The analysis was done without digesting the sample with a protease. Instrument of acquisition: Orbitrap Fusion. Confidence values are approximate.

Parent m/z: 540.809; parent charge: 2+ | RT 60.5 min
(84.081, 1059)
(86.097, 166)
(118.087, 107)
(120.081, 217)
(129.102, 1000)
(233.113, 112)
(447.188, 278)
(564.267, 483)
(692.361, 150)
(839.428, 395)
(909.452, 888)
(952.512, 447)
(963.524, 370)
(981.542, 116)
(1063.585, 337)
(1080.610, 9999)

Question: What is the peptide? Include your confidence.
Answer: KLFKPSFDV, probability 99%

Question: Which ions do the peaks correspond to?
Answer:
K-NH3 immonium	84.081
L/I immonium	86.097
y1+	118.087
F immonium	120.081
y2+	233.113
y5+	564.267
y6+	692.361
y7+	839.428
y8+	952.512
b8+	963.524
precursor+	1080.610

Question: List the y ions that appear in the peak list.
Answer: y1, y2, y5, y6, y7 and y8.

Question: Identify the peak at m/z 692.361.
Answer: The ion y6+ accounts for m/z 692.361: the last 6 residues (KPSFDV), charge 1+.

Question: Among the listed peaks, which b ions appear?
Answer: b8.

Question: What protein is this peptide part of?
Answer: DNA topoisomerase 2-binding protein 1 (TOPBP1, Q92547), residues 831 to 839.